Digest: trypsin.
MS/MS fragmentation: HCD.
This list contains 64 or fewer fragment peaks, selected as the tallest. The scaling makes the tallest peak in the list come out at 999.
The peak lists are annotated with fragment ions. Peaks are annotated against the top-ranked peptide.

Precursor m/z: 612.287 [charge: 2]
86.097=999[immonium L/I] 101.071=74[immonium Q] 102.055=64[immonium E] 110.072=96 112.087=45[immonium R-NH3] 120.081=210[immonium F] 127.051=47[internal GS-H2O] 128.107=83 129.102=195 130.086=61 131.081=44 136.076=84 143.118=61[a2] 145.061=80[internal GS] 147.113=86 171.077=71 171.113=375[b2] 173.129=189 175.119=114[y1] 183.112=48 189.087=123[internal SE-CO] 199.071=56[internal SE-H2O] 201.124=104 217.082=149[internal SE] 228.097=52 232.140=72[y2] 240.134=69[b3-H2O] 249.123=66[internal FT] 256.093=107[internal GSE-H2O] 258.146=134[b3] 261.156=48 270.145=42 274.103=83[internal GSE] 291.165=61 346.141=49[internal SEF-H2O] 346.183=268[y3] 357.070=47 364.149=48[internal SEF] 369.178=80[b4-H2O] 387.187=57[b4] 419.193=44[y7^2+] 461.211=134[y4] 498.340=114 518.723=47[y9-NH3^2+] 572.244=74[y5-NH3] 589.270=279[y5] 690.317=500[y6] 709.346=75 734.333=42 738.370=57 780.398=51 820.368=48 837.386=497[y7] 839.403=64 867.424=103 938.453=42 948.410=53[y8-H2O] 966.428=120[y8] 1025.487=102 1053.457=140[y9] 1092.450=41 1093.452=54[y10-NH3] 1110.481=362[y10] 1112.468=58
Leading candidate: IGSEFTQDNGR
Assignment confidence: 99%
Other contenders: -
Molecular formula: C50H78N16O20 | Calculated monoisotopic mass: 1222.5578 Da | Explained intensity: 73% | Observed mass: 1222.559 Da | Stretches of unproven order: none